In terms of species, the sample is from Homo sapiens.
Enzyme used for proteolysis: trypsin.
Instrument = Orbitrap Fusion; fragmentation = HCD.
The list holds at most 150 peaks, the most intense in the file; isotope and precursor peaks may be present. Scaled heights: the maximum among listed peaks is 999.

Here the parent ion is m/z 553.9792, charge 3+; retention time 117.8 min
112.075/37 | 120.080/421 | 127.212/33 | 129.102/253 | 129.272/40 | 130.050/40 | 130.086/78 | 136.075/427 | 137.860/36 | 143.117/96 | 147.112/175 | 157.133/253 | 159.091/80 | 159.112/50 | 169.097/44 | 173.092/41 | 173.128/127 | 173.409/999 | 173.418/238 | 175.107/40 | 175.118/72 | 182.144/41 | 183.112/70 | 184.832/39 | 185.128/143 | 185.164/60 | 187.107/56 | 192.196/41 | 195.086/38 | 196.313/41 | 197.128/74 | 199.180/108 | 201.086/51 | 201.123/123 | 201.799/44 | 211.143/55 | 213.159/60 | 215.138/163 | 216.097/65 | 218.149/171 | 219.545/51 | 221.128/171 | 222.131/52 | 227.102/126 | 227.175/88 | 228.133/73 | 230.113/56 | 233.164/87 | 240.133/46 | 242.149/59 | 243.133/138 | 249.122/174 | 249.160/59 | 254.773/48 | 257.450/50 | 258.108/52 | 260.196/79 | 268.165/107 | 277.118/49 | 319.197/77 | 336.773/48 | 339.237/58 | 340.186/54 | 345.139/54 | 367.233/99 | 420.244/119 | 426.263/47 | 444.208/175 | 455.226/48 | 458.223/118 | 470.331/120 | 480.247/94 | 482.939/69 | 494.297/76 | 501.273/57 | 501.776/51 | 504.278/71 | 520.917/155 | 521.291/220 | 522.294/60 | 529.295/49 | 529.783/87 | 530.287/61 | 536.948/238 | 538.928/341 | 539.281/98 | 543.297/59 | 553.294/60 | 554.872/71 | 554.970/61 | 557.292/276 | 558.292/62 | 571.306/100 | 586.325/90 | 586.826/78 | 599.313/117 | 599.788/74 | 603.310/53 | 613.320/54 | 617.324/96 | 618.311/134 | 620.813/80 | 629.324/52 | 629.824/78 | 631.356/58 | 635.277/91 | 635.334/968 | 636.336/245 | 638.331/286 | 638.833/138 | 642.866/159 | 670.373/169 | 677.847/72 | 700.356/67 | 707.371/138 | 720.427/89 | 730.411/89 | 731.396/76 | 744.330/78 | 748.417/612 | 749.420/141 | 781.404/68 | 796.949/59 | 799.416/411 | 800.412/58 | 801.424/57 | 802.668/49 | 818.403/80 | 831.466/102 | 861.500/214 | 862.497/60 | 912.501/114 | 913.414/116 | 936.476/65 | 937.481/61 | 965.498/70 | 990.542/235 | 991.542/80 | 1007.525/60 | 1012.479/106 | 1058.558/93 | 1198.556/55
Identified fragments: y1-H2O 129.102; y1-NH3 130.086; y1 147.112; a2 159.112; b2-H2O 169.097; b2 187.107; y2-NH3 201.123; y2 218.149; y3 319.197; int SQE 345.139; y4 420.244; b4 444.208; int SQEI 458.223; y5 521.291; y5 isotope 522.294; a5 529.295; b5-H2O 539.281; b5 557.292; b5 isotope 558.292; y6-H2O 617.324; y6-NH3 618.311; y6 635.334; y6 isotope 636.336; b6 670.373; y7-H2O 730.411; y7-NH3 731.396; y7 748.417; y7 isotope 749.420; b7-H2O 781.404; b7 799.416; y8 861.500; y8 isotope 862.497; b8 912.501; y9 990.542; y9 isotope 991.542
Candidate peptides:
1. VSQEILELLNTTTAK | 99%
Modified residues: none
Calculated mass: 1658.9091 Da
Precursor error: +4.0 ppm
Bond coverage: 12 of 14
Source protein: N(6)-adenosine-methyltransferase catalytic subunit METTL3 (METTL3, Q86U44)
Location: 242-256
Neutral mass: 1658.916 Da